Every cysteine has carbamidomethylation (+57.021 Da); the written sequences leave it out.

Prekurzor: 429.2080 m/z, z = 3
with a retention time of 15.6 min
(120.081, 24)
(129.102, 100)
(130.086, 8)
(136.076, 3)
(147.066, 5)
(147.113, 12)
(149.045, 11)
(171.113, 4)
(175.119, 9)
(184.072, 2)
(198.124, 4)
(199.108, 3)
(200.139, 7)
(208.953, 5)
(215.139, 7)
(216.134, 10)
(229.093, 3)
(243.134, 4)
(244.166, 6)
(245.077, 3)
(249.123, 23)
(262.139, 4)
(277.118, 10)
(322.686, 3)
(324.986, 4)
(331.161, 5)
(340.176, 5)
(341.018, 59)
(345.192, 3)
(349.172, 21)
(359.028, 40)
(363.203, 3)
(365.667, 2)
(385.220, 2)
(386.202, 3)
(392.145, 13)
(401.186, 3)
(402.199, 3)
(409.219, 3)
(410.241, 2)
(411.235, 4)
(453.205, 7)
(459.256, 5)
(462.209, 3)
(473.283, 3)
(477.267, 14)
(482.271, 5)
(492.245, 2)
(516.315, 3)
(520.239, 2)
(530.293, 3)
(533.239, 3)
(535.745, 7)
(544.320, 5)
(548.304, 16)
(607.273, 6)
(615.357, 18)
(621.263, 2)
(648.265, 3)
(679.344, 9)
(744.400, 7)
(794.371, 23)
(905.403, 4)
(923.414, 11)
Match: SKFEDMAKSDK
Reliability: near certain, 99%
Lower-ranked matches: nothing close
Modified residues: none; Theoretical neutral mass: 1284.6020 Da; Mass error: +0.1 ppm; Backbone bonds with an ion: 9 of 10; Protein: High mobility group protein B2 (HMGB2, P26583); Position in protein: 58-68; Neutral mass: 1284.602 Da; Order taken from the database: S1-K2
Assigned peaks: 120.08: immonium F | 129.10: y1-H2O | 130.09: y1-NH3 | 147.11: y1 | 198.12: b2-H2O | 199.11: b2-NH3 | 216.13: b2 | 262.14: y2 | 331.16: y3-H2O | 340.18: y6^2 | 345.19: b3-H2O | 349.17: y3 | 363.20: b3 | 392.15: int. FED | 402.20: int. AKSD | 453.21: y8-H2O^2 | 459.26: y4-H2O | 462.21: y8^2 | 477.27: y4 | 492.25: b4 | 520.24: int. KFED | 530.29: y5-H2O | 535.75: y9^2 | 548.30: y5 | 607.27: b5 | 679.34: y6 | 794.37: y7 | 905.40: y8-H2O | 923.41: y8

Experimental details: Taxon: Homo sapiens. Recorded for this sample: clinical group: histologically normal; time: fetal; material: ovary; extract: basic reversed-phase peptide fractionation; method: basic reversed-phase fractionation, LTQ Orbitrap Elite; fraction: 21. Digest: trypsin. Peptide fragmentation: HCD.